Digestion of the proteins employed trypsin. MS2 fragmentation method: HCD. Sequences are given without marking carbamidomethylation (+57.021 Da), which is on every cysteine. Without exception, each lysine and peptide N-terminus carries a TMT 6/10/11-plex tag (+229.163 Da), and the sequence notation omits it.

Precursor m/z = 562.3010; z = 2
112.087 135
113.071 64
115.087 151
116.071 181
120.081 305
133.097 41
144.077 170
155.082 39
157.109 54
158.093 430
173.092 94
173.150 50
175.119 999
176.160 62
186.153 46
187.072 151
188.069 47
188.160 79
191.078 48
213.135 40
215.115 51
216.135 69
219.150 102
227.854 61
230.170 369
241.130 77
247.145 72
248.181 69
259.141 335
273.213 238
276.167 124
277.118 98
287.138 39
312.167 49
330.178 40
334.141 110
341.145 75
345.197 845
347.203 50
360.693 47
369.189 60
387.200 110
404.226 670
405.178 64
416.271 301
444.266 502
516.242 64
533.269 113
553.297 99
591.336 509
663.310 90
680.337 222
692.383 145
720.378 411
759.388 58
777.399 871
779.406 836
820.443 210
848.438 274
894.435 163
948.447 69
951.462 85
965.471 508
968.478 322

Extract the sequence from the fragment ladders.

With m/z 562.3010 and charge 2+, the precursor has a neutral mass of 1122.587 Da.

The y ions, taken from the C-terminus, build up from water plus a proton (19.018):
y1 175.119: +156.101 = R
y2 276.167: +101.048 = T
y3 347.203: +71.036 = A
y4 404.226: +57.023 = G
y5 533.269: +129.043 = E
y6 680.337: +147.068 = F
y7 779.406: +99.069 = V
The gap from the last y ion to the whole peptide (MH+) is 344.19, which corresponds to D with the terminal +229.16

b ladder as read from the N-terminus, with a proton (1.007) as the base:
b1 345.197: +344.190 = D with the terminal +229.16
b2 444.266: +99.069 = V
b3 591.336: +147.070 = F
b4 720.378: +129.042 = E
b5 777.399: +57.021 = G
b6 848.438: +71.039 = A
Gap from the last b ion to MH+ - H2O: 257.15 = a gap that could be R + T

Matched to DVFEGATR, 1122.587 Da calc.

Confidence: 99%
Peak labels: {"y1": 175.12, "y2": 276.17, "y3": 347.20, "y4": 404.23, "y5": 533.27, "y6": 680.34, "y7": 779.41, "b1": 345.20, "b2": 444.27, "b3": 591.34, "b4": 720.38, "b5": 777.40, "b6": 848.44, "y1-H2O": 157.11, "y1-NH3": 158.09, "y2-NH3": 259.14, "y3-NH3": 330.18, "y4-NH3": 387.20, "y5-NH3": 516.24, "y6-NH3": 663.31, "b5-H2O": 759.39, "a2": 416.27, "a4": 692.38, "a6": 820.44, "parent-H2O²⁺": 553.30, "AT-H2O internal": 155.08, "AT internal": 173.09, "EG internal": 187.07, "VF-CO internal": 219.15, "VF internal": 247.15, "FE internal": 277.12, "FEG internal": 334.14, "FEGA internal": 405.18, "Imm-R-NH3": 112.09, "Imm-F": 120.08, "intact tag": 230.17}